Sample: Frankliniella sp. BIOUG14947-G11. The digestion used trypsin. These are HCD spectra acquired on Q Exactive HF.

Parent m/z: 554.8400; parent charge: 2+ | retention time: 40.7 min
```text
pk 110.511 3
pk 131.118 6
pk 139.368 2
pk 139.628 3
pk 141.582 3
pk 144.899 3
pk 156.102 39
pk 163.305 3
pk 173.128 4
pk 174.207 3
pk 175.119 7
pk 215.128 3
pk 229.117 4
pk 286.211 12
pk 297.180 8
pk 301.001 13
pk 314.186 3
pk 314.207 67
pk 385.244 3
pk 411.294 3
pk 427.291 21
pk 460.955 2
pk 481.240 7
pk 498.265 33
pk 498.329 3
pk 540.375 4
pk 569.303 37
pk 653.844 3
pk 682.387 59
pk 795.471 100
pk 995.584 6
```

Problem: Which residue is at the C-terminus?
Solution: Arginine, symbol R.

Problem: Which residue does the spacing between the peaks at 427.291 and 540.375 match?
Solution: Gap: 113.084 | Match: leucine or isoleucine (L/I) | Residue mass: 113.084

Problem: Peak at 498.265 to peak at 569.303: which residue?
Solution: With a residue mass of 71.037, alanine (A) matches the gap of 71.038.

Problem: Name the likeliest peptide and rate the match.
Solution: IK[+72.0211]IIAPPER
Chance of being right: 90%

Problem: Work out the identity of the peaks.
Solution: y1 = 175.12, y4 = 498.27, y5 = 569.30, y6 = 682.39, y7 = 795.47, y8 = 995.58, b2 = 314.21, b3 = 427.29, b4 = 540.38, y4-NH3 = 481.24, b2-NH3 = 297.18, a2 = 286.21, int. K[+72.0211]IIA = 498.33

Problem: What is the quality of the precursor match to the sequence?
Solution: The deviation from the calculated m/z of 554.8399 is +0.2 ppm.

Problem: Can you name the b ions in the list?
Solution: b2, b3 and b4.

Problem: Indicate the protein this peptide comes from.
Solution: Actin-5C (LOC113208730, A0A6J1SK61, Frankliniella occidentalis), residues 328 to 336 (other genes whose proteins hold it: 6).